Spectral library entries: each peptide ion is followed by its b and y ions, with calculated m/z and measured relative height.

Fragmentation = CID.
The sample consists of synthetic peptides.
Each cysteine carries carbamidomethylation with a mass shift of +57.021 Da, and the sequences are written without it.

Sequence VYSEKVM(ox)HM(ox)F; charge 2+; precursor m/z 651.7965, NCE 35
[
'263.139','20' b2
'313.122','23' y2
'350.171','7' b3
'412.693','4' y6^2
'450.181','32' y3
'477.215','3' y7^2
'479.214','12' b4
'495.739','20' b8^2
'520.731','80' y8^2
'569.257','100' b9^2
'597.216','26' y4
'602.262','42' y9^2
'607.309','14' b5
'696.284','23' y5
'706.377','20' b6
'824.379','23' y6
'853.412','20' b7
'953.422','12' y7
'990.471','29' b8
'1040.454','53' y8
'1203.517','3' y9
]

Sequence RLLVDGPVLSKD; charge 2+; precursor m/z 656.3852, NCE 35
[
'262.140','8' y2
'270.192','1' b2
'329.692','3' y6^2
'349.172','14' y3
'376.227','2' b7^2
'383.277','5' b3
'425.761','3' b8^2
'462.256','12' y4
'482.345','12' b4
'525.819','9' b10^2
'561.324','2' y5
'578.335','2' y11^2
'589.866','25' b11^2
'597.372','100' b5
'715.398','65' y7
'751.446','2' b7
'830.425','7' y8
'850.515','50' b8
'929.494','3' y9
'963.599','74' b9
'1050.631','45' b10
'1155.662','1' y11
]

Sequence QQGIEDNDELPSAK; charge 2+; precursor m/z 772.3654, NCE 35
[
'257.124','2' b2
'305.182','5' y3
'402.235','100' y4
'427.230','3' b4
'515.319','18' y5
'556.273','2' b5
'615.796','1' y11^2
'644.361','14' y6
'671.299','3' b6
'708.336','3' y13^2
'759.388','8' y7
'873.431','15' y8
'900.369','2' b8
'988.458','38' y9
'1029.412','3' b9
'1117.501','64' y10
'1142.496','18' b10
'1230.585','2' y11
'1287.606','21' y12
'1397.618','2' b13
]

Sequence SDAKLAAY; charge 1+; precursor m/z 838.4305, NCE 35
[
'402.198','7' b4
'437.239','2' y4
'515.282','30' b5
'565.334','4' y5
'586.320','49' b6
'636.372','38' y6
'657.357','100' b7
]

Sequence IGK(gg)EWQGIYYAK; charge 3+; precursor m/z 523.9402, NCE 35
[
'171.113','2' b2
'218.150','2' y2
'272.642','1' y4^2
'329.184','2' y5^2
'357.695','2' y6^2
'364.690','10' b5^2
'381.213','6' y3
'413.251','9' b3
'421.724','6' y7^2
'428.719','45' b6^2
'457.230','7' b7^2
'513.772','13' b8^2
'514.764','10' y8^2
'542.293','10' b4
'544.277','40' y4
'579.285','2' y9^2
'595.304','2' b9^2
'657.361','11' y5
'676.835','1' b10^2
'700.354','9' y10^2
'712.354','6' b11^2
'714.382','100' y6
'728.373','60' b5
'842.441','5' y7
'856.431','3' b6
'913.453','3' b7
]

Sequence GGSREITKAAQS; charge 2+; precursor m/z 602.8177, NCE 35
[
'234.108','14' y2
'305.146','8' y3
'358.183','21' b4
'359.708','1' y7^2
'376.183','10' y4
'415.230','6' b8^2
'424.230','4' y8^2
'450.749','34' b9^2
'486.267','34' b10^2
'487.226','45' b5
'502.280','6' y9^2
'504.278','23' y5
'545.796','5' y10^2
'550.296','100' b11^2
'574.307','2' y11^2
'701.358','75' b7
'718.409','26' y7
'829.453','97' b8
'847.452','3' y8
'900.490','68' b9
'971.527','81' b10
]

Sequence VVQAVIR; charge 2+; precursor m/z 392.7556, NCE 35
[
'175.119','5' y1
'199.144','38' b2
'288.203','7' y2
'293.687','30' y5^2
'327.203','23' b3
'343.221','3' y6^2
'387.271','9' y3
'398.240','2' b4
'458.309','32' y4
'497.308','5' b5
'586.367','100' y5
'610.392','3' b6
'685.436','2' y6
]

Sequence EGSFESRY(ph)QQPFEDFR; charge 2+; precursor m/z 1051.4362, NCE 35
[
'322.187','100' y2
'437.214','16' y3
'566.257','8' y4
'713.325','5' y5
'733.317','5' y10^2
'776.833','99' y11^2
'793.348','8' b7
'810.378','93' y6
'833.333','2' b13^2
'841.354','5' y12^2
'914.888','15' y13^2
'938.437','19' y7
'958.404','37' y14^2
'964.380','1' b15^2
'986.915','34' y15^2
'1066.495','4' y8
'1164.436','4' b9
'1292.494','13' b10
'1309.525','2' y9
'1536.615','3' b12
'1552.658','2' y11
'1665.658','10' b13
'1780.685','25' b14
'1927.753','1' b15
]

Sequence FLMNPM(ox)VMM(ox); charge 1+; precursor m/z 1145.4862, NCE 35
[
'396.162','1' y3
'506.243','3' b4
'543.198','2' y4
'640.250','100' y5
'750.331','9' b6
'754.293','25' y6
'849.400','80' b7
'885.334','12' y7
'980.440','83' b8
]

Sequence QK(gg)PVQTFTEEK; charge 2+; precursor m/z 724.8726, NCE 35
[
'276.155','4' y2
'371.204','6' b2
'405.198','3' y3
'506.246','8' y4
'522.777','1' b8^2
'539.774','2' y9^2
'651.820','2' b10^2
'653.314','9' y5
'660.843','8' y10^2
'695.383','1' b5
'754.362','16' y6
'882.420','10' y7
'981.489','2' y8
'1078.542','100' y9
'1173.590','2' b9
'1302.632','1' b10
]

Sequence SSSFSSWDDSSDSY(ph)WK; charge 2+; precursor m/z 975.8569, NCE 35
[
'333.192','15' y2
'409.172','5' b4
'496.204','9' b5
'534.190','1' y8^2
'576.222','28' y3
'583.236','5' b6
'591.703','4' y9^2
'663.254','37' y4
'684.743','3' y10^2
'728.259','8' y11^2
'769.315','9' b7
'771.775','13' y12^2
'778.281','21' y5
'845.309','50' y13^2
'865.313','36' y6
'884.342','32' b8
'888.825','51' y14^2
'932.341','22' y15^2
'952.345','61' y7
'999.369','17' b9
'1067.372','60' y8
'1086.401','14' b10
'1173.433','5' b11
'1182.399','100' y9
'1288.460','19' b12
'1368.478','59' y10
'1375.492','8' b13
'1455.510','68' y11
'1542.542','40' y12
'1618.522','11' b14
'1689.610','4' y13
'1776.642','4' y14
'1804.601','5' b15
]

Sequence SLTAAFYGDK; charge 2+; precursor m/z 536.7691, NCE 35
[
'201.123','19' b2
'262.140','2' y2
'302.171','11' b3
'319.161','7' y3
'373.208','5' b4
'436.711','23' y8^2
'444.245','11' b5
'482.225','12' y4
'493.253','1' y9^2
'591.314','7' b6
'629.293','31' y5
'700.330','41' y6
'754.377','5' b7
'771.367','30' y7
'811.398','2' b8
'872.415','100' y8
'926.425','3' b9
]